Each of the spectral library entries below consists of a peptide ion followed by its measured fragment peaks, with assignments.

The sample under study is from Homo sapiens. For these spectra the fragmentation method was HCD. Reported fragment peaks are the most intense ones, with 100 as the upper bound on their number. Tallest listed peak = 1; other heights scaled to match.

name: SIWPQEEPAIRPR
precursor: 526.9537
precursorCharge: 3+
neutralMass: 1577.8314
mzs: [993.519,896.458,759.405,750.359,709.449,692.422,689.868,670.332,644.382,627.355,625.851,618.825,609.278,596.828,594.801,594.298,590.317,587.820,548.302,547.299,546.797,543.331,539.789,531.276,498.296,497.264,496.263,488.259,484.272,484.206,475.743,473.147,468.221,460.248,456.120,455.140,454.908,454.572,453.728,448.736,441.221,436.094,419.752,414.274,398.555,398.221,387.204,386.114,378.145,369.090,357.251,355.229,355.163,350.149,342.184,341.093,329.130,329.093,312.067,301.135,298.177,284.140,284.072,282.097,272.173,265.070,244.167,244.094,243.086,239.119,235.120,230.061,226.155,226.119,226.083,225.075,218.060,217.083,215.091,209.056,207.125,201.124,198.088,198.064,197.081,187.087,181.061,180.054,175.120,173.129,170.061,166.062,159.114,159.092,147.114,132.081,130.066,129.103,115.087,110.072]
intensities: [0.19,0.06,0.10,0.09,0.09,0.04,0.28,0.09,0.04,0.04,0.02,0.14,0.03,1.00,0.03,0.03,0.03,0.03,0.10,0.05,0.05,0.03,0.05,0.03,0.08,0.45,0.03,0.03,0.10,0.07,0.03,0.03,0.03,0.13,0.03,0.04,0.06,0.04,0.04,0.11,0.04,0.03,0.04,0.05,0.11,0.09,0.07,0.04,0.03,0.04,0.04,0.11,0.04,0.03,0.05,0.04,0.03,0.05,0.02,0.03,0.13,0.03,0.03,0.03,0.06,0.03,0.32,0.03,0.08,0.04,0.10,0.03,0.07,0.11,0.24,0.07,0.02,0.03,0.04,0.06,0.04,0.15,0.03,0.04,0.03,0.05,0.10,0.03,0.03,0.45,0.16,0.02,0.04,0.96,0.03,0.09,0.22,0.07,0.03,0.03]
annotation: [null,null,null,null,"y6","y6-NH3","y11^2",null,null,null,null,null,null,"y10^2",null,null,null,"y10-H2O^2","y9^2",null,null,null,"y9-NH3^2",null,null,null,null,null,"y8^2","int. PQEE",null,null,null,"y11^3",null,null,null,null,null,null,null,null,"y7^2",null,"y10^3 M+1","y10^3","b3",null,null,null,null,"y6^2","int. PQE",null,null,null,null,null,null,null,null,null,null,null,"y2",null,null,null,null,null,null,null,null,null,null,null,null,null,null,null,null,"b2",null,null,null,null,null,null,"y1","a2",null,null,null,"immonium W",null,null,null,null,null,null]
Match confidence: 0.99

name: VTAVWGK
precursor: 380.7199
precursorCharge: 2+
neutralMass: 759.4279
mzs: [671.349,661.364,643.353,640.349,560.317,515.262,489.281,458.236,440.230,430.241,414.212,413.217,390.212,373.184,372.203,357.191,355.175,345.191,315.144,286.153,272.159,262.117,258.158,254.149,245.091,244.106,227.138,227.081,204.134,201.123,187.106,187.086,186.123,183.148,183.112,173.128,173.092,171.112,170.059,159.111,159.091,155.117,155.081,147.112,145.097,143.117,141.102,138.091,132.080,130.086,130.065,129.102,128.107,127.086,111.092,110.071]
intensities: [0.07,0.44,0.03,0.01,0.63,0.03,0.26,0.05,0.01,0.01,0.09,0.02,1.00,0.08,0.04,0.03,0.02,0.05,0.01,0.05,0.08,0.03,0.02,0.08,0.01,0.04,0.03,0.03,0.39,0.20,0.02,0.04,0.08,0.01,0.17,0.49,0.06,0.01,0.03,0.01,0.30,0.06,0.01,0.11,0.06,0.04,0.01,0.09,0.02,0.06,0.02,0.16,0.54,0.01,0.04,0.02]
annotation: [null,"y6","y6-H2O",null,"y5",null,"y4","int. TAVW",null,null,"int. AVWG",null,"y3","y3-NH3","precursor-NH3^2","int. AVW",null,null,null,"int. VW","b3",null,"int. VW-CO","b3-H2O",null,"int. WG",null,null,"y2","b2","y2-NH3",null,"y2-H2O",null,"b2-H2O","a2","int. TA","int. AV",null,null,"immonium W",null,"int. TA-H2O","y1","int. TA-CO","int. AV-CO",null,null,null,"y1-NH3",null,"y1-H2O",null,null,null,null]
Match confidence: 0.99

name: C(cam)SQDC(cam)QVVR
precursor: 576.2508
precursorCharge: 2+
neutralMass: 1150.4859
mzs: [1063.459,1001.438,993.436,991.457,976.388,974.432,973.439,938.455,924.382,923.395,920.437,904.427,903.423,887.402,865.363,841.396,824.375,821.411,792.345,776.370,720.372,713.471,713.344,705.332,695.336,663.311,661.343,656.323,644.311,619.323,568.228,567.243,559.268,558.735,545.300,526.749,502.251,501.313,491.153,487.718,484.285,474.128,469.731,461.218,452.718,443.712,417.244,404.122,376.128,373.254,358.117,341.090,323.134,289.095,288.202,283.139,276.154,274.186,272.069,258.143,257.160,248.069,231.043,230.059,228.134,226.118,220.075,216.097,214.118,213.033,203.048,202.081,202.064,198.123,198.088,197.091,186.122,185.038,181.060,178.064,175.119,175.053,169.097,161.037,158.092,157.060,147.113,144.011,139.050,133.043,130.086,129.102,129.066,127.086,117.102,116.016,115.087,111.055,105.066,101.071]
intensities: [0.06,0.04,0.03,0.28,0.07,0.06,0.04,0.64,0.04,0.04,0.04,0.56,0.03,0.22,0.26,0.06,0.09,0.05,0.04,0.57,0.02,0.02,0.58,0.10,0.03,0.05,0.35,0.19,0.02,0.02,0.06,0.16,0.04,0.06,0.02,0.04,0.06,0.17,0.06,0.02,0.04,0.02,1.00,0.07,0.02,0.05,0.04,0.03,0.07,0.18,0.11,0.06,0.02,0.08,0.06,0.05,0.08,0.28,0.05,0.05,0.02,0.19,0.04,0.05,0.04,0.25,0.29,0.04,0.22,0.02,0.07,0.03,0.03,0.07,0.03,0.10,0.07,0.02,0.05,0.14,0.39,0.10,0.13,0.07,0.02,0.20,0.08,0.02,0.02,0.47,0.04,0.11,0.09,0.04,0.03,0.05,0.08,0.02,0.04,0.17]
annotation: [null,null,null,"y8",null,"y8-NH3",null,null,null,null,null,"y7",null,"y7-NH3",null,null,null,null,null,"y6",null,null,null,null,null,null,"y5",null,"y5-NH3",null,null,"precursor-H2O^2",null,null,null,null,null,"y4","b4","y8-NH3^2","y4-NH3","b4-NH3",null,null,"y7^2","y7-H2O^2",null,"int. QDC(cam)","b3","y3","b3-H2O",null,null,null,null,null,null,"y2",null,null,"y2-NH3","b2",null,"b2-H2O","int. QV",null,"a2","int. SQ",null,null,null,null,null,null,"int. SQ-H2O",null,null,null,null,null,"y1",null,null,null,"y1-NH3",null,null,null,null,"a1",null,null,null,null,null,null,null,null,null,"immonium Q"]
Match confidence: 0.99

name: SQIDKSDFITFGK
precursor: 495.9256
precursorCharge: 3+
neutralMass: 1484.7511
mzs: [1157.599,1042.563,921.432,914.463,904.418,896.453,827.433,819.437,777.888,774.365,748.442,746.385,740.338,712.404,706.341,691.858,691.359,688.339,683.371,678.351,670.310,637.335,636.341,635.839,633.303,626.830,593.264,579.297,570.796,565.337,559.275,554.229,552.227,550.300,541.267,521.783,513.274,504.261,487.779,478.239,477.825,477.244,474.572,459.815,452.252,446.190,444.250,441.804,440.216,435.274,408.224,357.216,356.103,351.204,345.143,339.205,331.162,329.182,328.116,322.188,294.181,280.167,261.160,251.152,249.124,244.166,244.130,233.166,229.119,226.155,226.119,223.156,221.129,216.099,215.140,212.103,211.108,209.093,204.135,203.122,201.124,199.072,198.088,197.129,188.104,186.124,185.165,183.114,182.101,181.061,175.119,173.129,164.035,158.100,147.113,136.076,130.087,129.103,120.081,110.072]
intensities: [0.01,0.04,0.14,0.28,0.03,0.04,0.11,0.02,0.02,0.07,0.03,0.04,0.06,0.14,0.07,0.11,0.09,0.03,0.03,0.03,0.03,0.09,0.37,0.36,0.14,0.05,0.04,0.16,0.04,0.25,0.07,0.03,0.03,0.05,0.03,0.10,0.01,0.04,0.01,0.04,0.20,0.04,0.03,0.12,0.71,0.02,0.03,0.04,0.07,0.07,0.02,0.04,0.03,0.26,0.04,0.06,0.04,0.05,0.01,0.05,0.02,0.03,0.02,0.03,0.04,0.45,0.08,0.05,0.06,0.11,0.14,0.02,0.05,1.00,0.05,0.06,0.02,0.03,0.30,0.03,0.09,0.17,0.09,0.04,0.04,0.08,0.02,0.08,0.03,0.43,0.04,0.03,0.10,0.03,0.15,0.04,0.09,0.57,0.23,0.10]
annotation: [null,"y9","b8","y8",null,"y8-H2O","y7",null,null,"b7",null,null,null,"y6",null,"y12-NH3^2 M+1","y12-NH3^2",null,null,null,null,null,"y11^2 M+1","y11^2","b11-NH3^2","y11-H2O^2",null,"y10^2",null,"y5",null,null,null,null,null,"y9^2","y9-NH3^2",null,null,null,null,null,null,null,"y4","int. DKSD","int. IDKS",null,null,null,null,"int. IDK",null,"y3",null,null,"int. DKS","b3",null,null,null,null,"int. FI",null,"int. TF",null,"int. DK","int. FI-CO","int. ID",null,null,null,"int. TF-CO","b2","int. IT",null,null,null,"y2",null,"int. ID-CO","b2-NH3","b2-H2O","int. IT-H2O","a2","y2-H2O",null,null,null,null,null,null,null,null,"y1",null,"y1-NH3","y1-H2O","immonium F",null]
Match confidence: 0.99

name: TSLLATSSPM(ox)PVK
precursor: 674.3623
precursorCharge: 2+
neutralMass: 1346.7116
mzs: [1160.636,1159.631,1151.556,1147.555,1134.532,1095.638,1080.515,1063.501,1046.552,1034.474,1028.547,1023.496,982.552,951.479,947.439,939.458,933.470,915.461,880.438,876.393,869.471,862.433,851.463,844.429,798.434,792.391,767.414,765.413,761.384,748.391,747.365,743.387,709.359,697.389,691.355,665.763,665.363,665.256,656.353,653.291,624.806,616.761,610.360,596.277,587.323,587.246,571.313,569.330,567.306,551.320,523.323,514.780,486.293,468.281,458.296,458.231,454.230,450.271,441.269,441.215,440.288,415.254,397.244,387.261,383.211,373.206,367.233,355.195,343.233,337.187,314.207,313.024,302.170,298.213,296.197,291.166,288.203,286.175,284.160,245.095,239.138,239.113,231.097,227.175,203.102,201.123,199.180,189.086,185.129,175.119,173.128,173.092,171.112,171.077,169.133,161.092,157.133,147.112,130.086,129.102]
intensities: [0.04,0.04,0.02,0.12,0.02,0.02,0.04,0.04,0.36,0.11,0.05,0.04,0.22,0.07,0.07,0.04,1.00,0.18,0.08,0.07,0.59,0.84,0.09,0.05,0.42,0.07,0.04,0.23,0.43,0.02,0.08,0.04,0.12,0.19,0.02,0.05,0.03,0.03,0.04,0.06,0.11,0.04,0.09,0.11,0.35,0.02,0.07,0.09,0.02,0.05,0.10,0.03,0.07,0.10,0.05,0.06,0.14,0.05,0.03,0.06,0.04,0.17,0.04,0.10,0.05,0.07,0.05,0.10,0.29,0.04,0.08,0.05,0.56,0.04,0.05,0.06,0.05,0.02,1.00,0.06,0.02,0.06,0.07,0.11,0.04,0.18,0.13,0.21,0.07,0.04,0.15,0.05,0.04,0.09,0.03,0.07,0.05,0.15,0.07,0.07]
annotation: ["y11 M+1","y11",null,null,null,"y11-CH4SO",null,null,"y10",null,"y10-H2O",null,"y10-CH4SO",null,null,null,"y9","y9-H2O",null,null,"y9-CH4SO","y8",null,"y8-H2O","y8-CH4SO",null,null,null,"y7",null,null,"b8-H2O",null,"y7-CH4SO",null,null,null,null,"b7-H2O",null,null,null,null,null,"y5",null,"y11-H2O^2","b6-H2O",null,null,"y5-CH4SO","y10-H2O^2","b5","b5-H2O","a5","y9-H2O^2",null,null,null,"int. PM(ox)PV",null,"b4","b4-H2O","a4",null,"int. LATS",null,null,"y3",null,"int. SLL",null,"b3","int. LLA","int. SLL-H2O",null,null,"int. LAT","b3-H2O","int. PM(ox)",null,null,null,"int. LL",null,"int. SL","int. LL-CO","b2","int. LA",null,"int. SL-CO","int. AT",null,"b2-H2O",null,"a2","int. LA-CO","y1","y1-NH3","y1-H2O"]
Match confidence: 0.99

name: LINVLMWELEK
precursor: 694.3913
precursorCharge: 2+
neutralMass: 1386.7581
mzs: [1161.616,1047.570,948.495,835.408,704.372,701.507,560.261,518.285,447.176,440.288,412.294,404.508,389.245,341.221,327.206,306.993,276.158,258.149,242.152,234.472,228.137,227.178,214.121,199.182,186.126,181.120,159.092,147.114,136.077,124.133,120.082]
intensities: [0.59,0.19,0.79,0.55,0.32,0.07,0.11,0.11,0.09,0.08,0.06,0.05,0.19,0.55,0.28,0.37,0.07,0.05,0.08,0.04,0.04,0.34,0.11,1.00,0.20,0.03,0.04,0.05,0.04,0.03,0.07]
annotation: ["y9","y8","y7","y6","y5",null,"int. LMWE","y4","int. MWE","b4","a4",null,"y3","b3","int. INV",null,"y2","y2-H2O",null,null,"int. IN","b2","int. NV","a2","int. NV-CO",null,"immonium W","y1",null,null,null]
Match confidence: 0.99